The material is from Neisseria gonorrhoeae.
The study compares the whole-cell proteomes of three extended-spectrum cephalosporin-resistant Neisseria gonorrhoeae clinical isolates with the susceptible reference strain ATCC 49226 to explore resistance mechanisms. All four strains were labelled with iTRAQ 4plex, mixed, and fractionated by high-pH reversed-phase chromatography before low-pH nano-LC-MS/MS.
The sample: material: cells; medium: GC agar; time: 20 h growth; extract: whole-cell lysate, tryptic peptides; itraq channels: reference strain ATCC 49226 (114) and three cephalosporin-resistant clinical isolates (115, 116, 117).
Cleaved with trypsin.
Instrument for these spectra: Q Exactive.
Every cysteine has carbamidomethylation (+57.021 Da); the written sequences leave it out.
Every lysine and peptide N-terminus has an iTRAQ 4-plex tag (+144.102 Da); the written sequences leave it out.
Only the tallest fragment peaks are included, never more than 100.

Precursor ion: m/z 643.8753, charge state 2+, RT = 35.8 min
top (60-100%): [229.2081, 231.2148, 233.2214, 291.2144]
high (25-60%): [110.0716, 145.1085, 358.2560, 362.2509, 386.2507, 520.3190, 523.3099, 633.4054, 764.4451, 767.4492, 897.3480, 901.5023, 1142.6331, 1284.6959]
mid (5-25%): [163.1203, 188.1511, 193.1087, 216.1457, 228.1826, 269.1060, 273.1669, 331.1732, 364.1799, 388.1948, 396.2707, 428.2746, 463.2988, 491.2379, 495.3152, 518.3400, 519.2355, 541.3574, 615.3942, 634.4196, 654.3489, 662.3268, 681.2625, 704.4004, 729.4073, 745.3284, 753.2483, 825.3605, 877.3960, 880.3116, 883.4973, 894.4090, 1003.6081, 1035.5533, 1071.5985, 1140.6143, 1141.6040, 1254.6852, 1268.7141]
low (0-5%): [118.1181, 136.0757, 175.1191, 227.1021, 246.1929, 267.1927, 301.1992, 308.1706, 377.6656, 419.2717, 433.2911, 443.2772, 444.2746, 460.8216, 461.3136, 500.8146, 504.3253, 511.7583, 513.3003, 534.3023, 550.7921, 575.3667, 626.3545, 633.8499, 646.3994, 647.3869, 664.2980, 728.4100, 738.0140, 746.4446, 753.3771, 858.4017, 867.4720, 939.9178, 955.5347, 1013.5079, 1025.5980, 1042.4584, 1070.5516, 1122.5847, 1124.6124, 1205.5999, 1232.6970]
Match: AGIHMLGTAK - near certain
Backbone bonds with an ion: 9 of 9 | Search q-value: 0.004
Fragment annotation: 291.2144: y1, 362.2509: y2, 463.2988: y3, 520.3190: y4, 633.4054: y5, 764.4451: y6, 901.5023: y7, 1071.5985: y9, 216.1457: b1, 273.1669: b2, 386.2507: b3, 523.3099: b4, 654.3489: b5, 615.3942: y5-H2O, 883.4973: y7-H2O, 188.1511: a1, 358.2560: a3, 495.3152: a4, 626.3545: a5, 308.1706: GIH internal, 110.0716: H immonium, 145.1085: whole tag